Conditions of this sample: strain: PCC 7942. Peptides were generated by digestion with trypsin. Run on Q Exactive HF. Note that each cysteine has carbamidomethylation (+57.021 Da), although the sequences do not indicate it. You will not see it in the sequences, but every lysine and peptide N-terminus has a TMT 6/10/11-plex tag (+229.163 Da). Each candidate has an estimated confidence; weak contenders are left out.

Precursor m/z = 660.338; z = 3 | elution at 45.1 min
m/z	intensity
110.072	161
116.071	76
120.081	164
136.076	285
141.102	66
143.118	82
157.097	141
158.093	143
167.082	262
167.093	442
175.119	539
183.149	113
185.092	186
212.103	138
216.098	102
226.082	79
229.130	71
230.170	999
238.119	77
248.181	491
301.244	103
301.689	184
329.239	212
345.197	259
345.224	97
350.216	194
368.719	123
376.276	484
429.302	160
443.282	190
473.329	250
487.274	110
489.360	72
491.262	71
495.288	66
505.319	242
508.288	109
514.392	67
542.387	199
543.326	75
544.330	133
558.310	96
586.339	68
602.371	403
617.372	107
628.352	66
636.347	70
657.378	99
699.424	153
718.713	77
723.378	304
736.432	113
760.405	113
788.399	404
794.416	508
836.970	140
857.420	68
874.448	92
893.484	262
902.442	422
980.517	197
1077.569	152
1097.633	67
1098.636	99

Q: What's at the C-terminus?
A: The residue is arginine (R).

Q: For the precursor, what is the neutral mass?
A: Neutral mass: 1977.992 Da; formula: (m/z − 1.00728) × 3.

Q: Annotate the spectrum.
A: {"175.119": "y1+", "345.224": "y3+", "508.288": "y4+", "636.347": "y5+", "723.378": "y6+", "794.416": "y7+", "893.484": "y8+", "980.517": "y9+", "1077.569": "y10+", "329.239": "b1+", "443.282": "b2+", "544.330": "b3+", "788.399": "b5+", "902.442": "b6+", "158.093": "y1-NH3+", "491.262": "y4-NH3+", "301.244": "a1+", "760.405": "a5+", "874.448": "a6+", "136.076": "immonium Y", "230.170": "whole tag"}

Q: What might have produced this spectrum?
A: VNTDENPSVASQYGIR [very high]

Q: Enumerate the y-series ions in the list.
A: y1, y3, y4, y5, y6, y7, y8, y9 and y10.

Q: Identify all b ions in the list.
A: b1, b2, b3, b5 and b6.

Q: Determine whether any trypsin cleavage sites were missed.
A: Zero missed sites.

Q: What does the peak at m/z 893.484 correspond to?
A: The ion observed at m/z 893.484 is y8+. It represents the last 8 residues (VASQYGIR), charge 1+.